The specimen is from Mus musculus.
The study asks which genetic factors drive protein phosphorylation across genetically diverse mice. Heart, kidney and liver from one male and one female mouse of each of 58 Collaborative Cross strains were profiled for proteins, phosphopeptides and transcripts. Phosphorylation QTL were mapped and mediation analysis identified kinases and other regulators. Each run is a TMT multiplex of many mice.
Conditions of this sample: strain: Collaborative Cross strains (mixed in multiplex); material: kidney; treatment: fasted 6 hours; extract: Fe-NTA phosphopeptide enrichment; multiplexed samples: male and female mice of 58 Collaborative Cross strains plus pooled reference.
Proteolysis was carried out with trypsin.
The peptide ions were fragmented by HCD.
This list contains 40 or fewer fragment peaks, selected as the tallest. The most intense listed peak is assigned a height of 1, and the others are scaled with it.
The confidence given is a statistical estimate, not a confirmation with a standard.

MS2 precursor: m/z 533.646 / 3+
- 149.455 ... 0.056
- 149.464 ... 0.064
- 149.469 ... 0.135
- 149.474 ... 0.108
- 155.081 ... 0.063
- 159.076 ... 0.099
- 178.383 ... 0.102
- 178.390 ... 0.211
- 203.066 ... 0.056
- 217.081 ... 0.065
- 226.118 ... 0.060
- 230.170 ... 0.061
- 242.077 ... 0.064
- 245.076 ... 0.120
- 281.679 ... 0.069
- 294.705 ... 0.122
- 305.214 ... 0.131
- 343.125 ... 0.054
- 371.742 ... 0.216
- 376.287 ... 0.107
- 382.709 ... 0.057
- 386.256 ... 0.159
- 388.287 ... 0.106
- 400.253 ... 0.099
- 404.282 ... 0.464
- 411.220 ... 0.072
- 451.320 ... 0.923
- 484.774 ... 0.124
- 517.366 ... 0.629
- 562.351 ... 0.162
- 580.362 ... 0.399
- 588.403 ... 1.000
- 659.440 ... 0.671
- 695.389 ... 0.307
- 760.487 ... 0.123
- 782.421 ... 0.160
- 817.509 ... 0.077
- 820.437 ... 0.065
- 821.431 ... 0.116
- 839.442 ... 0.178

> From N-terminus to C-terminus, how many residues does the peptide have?
10 residues.

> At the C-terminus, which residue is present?
Residue: lysine (K).

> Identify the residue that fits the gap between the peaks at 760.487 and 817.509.
Observed 57.022, residue mass 57.021, matched to glycine (G).

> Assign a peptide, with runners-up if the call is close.
[+304.2071]-VIAATGSDEK[+304.2071], 0.99

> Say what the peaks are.
588.403 [b3]; 451.320 [y1]; 659.440 [b4]; 517.366 [b2]; 404.282 [b1]; 580.362 [y2]; 695.389 [y3]; 839.442 [y5]; 562.351 [y2-H2O]; 782.421 [y4]; 305.214 [whole tag]; 760.487 [b5]; 245.076 [int. DE]; 821.431 [y5-H2O]; 376.287 [a1]; 159.076 [int. TG]; 817.509 [b6]; 411.220 [y5-H2O 2+]; 281.679 [y2-H2O 2+]; 217.081 [int. DE-CO]; 382.709 [y4-H2O 2+]; 203.066 [int. SD]